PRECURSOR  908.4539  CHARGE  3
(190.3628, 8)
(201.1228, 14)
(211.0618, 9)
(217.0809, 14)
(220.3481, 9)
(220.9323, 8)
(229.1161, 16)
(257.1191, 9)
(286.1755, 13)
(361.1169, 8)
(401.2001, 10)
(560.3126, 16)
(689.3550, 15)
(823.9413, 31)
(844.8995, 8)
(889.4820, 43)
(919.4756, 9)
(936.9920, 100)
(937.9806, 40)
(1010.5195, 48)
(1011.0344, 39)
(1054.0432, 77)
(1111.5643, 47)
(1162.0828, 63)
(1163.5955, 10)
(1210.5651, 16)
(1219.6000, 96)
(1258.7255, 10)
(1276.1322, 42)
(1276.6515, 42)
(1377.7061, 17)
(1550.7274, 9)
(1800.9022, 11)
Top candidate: TALDTDSFPELRPYLDSIEASLNR (0.99)
Theoretical neutral mass: 2722.3450 Da
Error: -1.9 ppm
Matched intensity: 73%
Backbone bonds with an ion: 12 of 23
Protein: Uncharacterized protein (ASPBRDRAFT_193969, A0A1L9UUE7)
Residues: 267-290
Organism: Aspergillus brasiliensis
Order taken from the database: T1-A2, P9-E10, L11-R12, P13-D16, S17-I18, A20-R24
Labelled peaks: 936.9920 (y16++), 1219.6000 (y21++), 1054.0432 (y18++), 1162.0828 (y20++), 1010.5195 (y17++), 1111.5643 (y19++), 889.4820 (y8), 1276.1322 (y22++), 823.9413 (y14++), 1377.7061 (y12), 560.3126 (y5), 229.1161 (int(LD)), 689.3550 (y6), 217.0809 (int(DT)), 201.1228 (int(SI)), 286.1755 (b3), 401.2001 (b4)

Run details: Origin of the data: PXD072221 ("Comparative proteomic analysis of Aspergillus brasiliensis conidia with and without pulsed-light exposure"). organism=Aspergillus brasiliensis CBS 101740. Conditions of this sample: strain: CBS 101740; material: conidia; treatment: pulsed light; dose: 1.24 J/cm2. The sample was digested using trypsin. Spectra were acquired on Q Exactive HF.